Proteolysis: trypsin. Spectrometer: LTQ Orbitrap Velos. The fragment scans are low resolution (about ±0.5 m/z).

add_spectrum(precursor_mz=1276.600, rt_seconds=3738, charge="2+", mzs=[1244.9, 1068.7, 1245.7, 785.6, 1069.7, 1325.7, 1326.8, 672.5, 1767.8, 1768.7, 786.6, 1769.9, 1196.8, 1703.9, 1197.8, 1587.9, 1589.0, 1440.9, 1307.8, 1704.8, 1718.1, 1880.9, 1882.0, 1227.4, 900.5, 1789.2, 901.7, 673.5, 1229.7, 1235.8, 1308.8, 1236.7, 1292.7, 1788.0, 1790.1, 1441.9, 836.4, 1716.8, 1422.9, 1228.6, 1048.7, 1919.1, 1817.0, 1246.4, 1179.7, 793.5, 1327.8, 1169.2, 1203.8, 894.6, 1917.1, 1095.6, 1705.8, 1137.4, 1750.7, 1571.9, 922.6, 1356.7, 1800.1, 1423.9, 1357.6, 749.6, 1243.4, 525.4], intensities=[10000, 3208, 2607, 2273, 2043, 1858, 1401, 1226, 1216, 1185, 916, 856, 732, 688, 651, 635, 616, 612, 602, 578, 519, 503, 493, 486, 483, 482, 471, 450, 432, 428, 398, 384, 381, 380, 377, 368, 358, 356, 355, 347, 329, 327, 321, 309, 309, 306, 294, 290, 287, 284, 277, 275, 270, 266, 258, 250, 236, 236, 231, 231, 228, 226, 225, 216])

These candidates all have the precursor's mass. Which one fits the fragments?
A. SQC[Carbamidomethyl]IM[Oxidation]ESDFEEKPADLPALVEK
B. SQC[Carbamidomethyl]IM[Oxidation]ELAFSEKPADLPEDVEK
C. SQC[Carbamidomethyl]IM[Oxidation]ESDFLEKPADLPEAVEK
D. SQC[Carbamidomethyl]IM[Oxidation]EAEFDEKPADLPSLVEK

Pick D, SQC[Carbamidomethyl]IM[Oxidation]EAEFDEKPADLPSLVEK.

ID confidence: 99%
Ion assignments:
672.5  y6
785.6  y7
900.5  y8
1068.7  y10
1196.8  y11
1325.7  y12
1440.9  y13
1587.9  y14
1788.0  y16
894.6  y16++
1917.1  y17
1169.2  y20++
836.4  b7
1356.7  b11
1767.8  b15
1880.9  b16
1179.7  y11-NH3
1307.8  y12-H2O
1422.9  y13-H2O
1095.6  b9-NH3
1750.7  b15-NH3
673.5  y6 iso1
786.6  y7 iso1
1069.7  y10 iso1
1197.8  y11 iso1
1326.8  y12 iso1
1357.6  b11 iso1
1441.9  y13 iso1
1589.0  y14 iso1
1768.7  b15 iso1
1789.2  y16 iso1
1882.0  b16 iso1